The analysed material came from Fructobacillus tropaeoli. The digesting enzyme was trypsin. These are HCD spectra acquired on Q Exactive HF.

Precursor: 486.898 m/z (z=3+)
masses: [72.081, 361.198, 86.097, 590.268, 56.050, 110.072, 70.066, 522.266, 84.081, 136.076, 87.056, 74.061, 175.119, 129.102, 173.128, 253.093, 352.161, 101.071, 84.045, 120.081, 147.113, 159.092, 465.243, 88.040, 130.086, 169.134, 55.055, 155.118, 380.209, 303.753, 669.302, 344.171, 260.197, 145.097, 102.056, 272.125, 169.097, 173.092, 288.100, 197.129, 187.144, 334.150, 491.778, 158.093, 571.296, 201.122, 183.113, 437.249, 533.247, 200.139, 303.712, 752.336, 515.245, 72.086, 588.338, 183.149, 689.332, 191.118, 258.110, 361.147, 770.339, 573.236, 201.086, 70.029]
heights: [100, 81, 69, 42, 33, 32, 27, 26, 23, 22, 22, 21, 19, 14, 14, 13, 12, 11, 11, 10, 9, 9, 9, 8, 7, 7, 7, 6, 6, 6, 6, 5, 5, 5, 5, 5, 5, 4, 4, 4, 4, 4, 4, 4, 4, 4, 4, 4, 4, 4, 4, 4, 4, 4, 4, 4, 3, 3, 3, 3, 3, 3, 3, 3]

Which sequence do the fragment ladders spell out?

The precursor ion at m/z 486.898 carries charge 3+, so its neutral mass is 1457.672 Da.

The y ions, taken from the C-terminus, build up from water plus a proton (19.018):
y1 175.119: +156.101 = R
y2 361.198: +186.079 = W
y4 533.247: +172.049 = tentatively D + G, order unknown
y5 590.268: +57.021 = G
y6 689.332: +99.064 = V
MH+ exceeds the last y ion by 769.35, corresponding to an unread stretch

The b ions, taken from the N-terminus, build up from a proton (1.007):
b2 253.093: +252.086 = tentatively D + H, order unknown
b3 352.161: +99.068 = V
b4 465.243: +113.082 = L/I
b5 522.266: +57.023 = G
b6 669.302: +147.036 = M(+15.99)

Across the two ladders, b 669.302 to the complement of y 689.332: 101.05 = T

What the steps support is [252.086 Da]VLGM[+15.9949]TVG[172.049 Da]WR; they leave the rest open. L = Leu or Ile.

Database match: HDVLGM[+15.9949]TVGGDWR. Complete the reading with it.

HD accounts for the 252.086 gap (calc. 252.086).
GD accounts for the 172.049 gap (calc. 172.048).
The peptide's calculated mass is 1457.672 Da.

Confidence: 0.99
Interpreted peaks: 72.081 (imm V), 361.198 (y2), 86.097 (imm L/I), 590.268 (y5), 110.072 (imm H), 522.266 (b5), 74.061 (imm T), 175.119 (y1), 173.128 (int. TV-CO), 253.093 (b2), 352.161 (b3), 159.092 (imm W), 465.243 (b4), 88.040 (imm D), 669.302 (b6), 344.171 (y2-NH3), 334.150 (b3-H2O), 158.093 (y1-NH3), 201.122 (int. TV), 183.113 (int. TV-H2O), 437.249 (a4), 533.247 (y4), 752.336 (b7-H2O), 689.332 (y6), 573.236 (y5-NH3)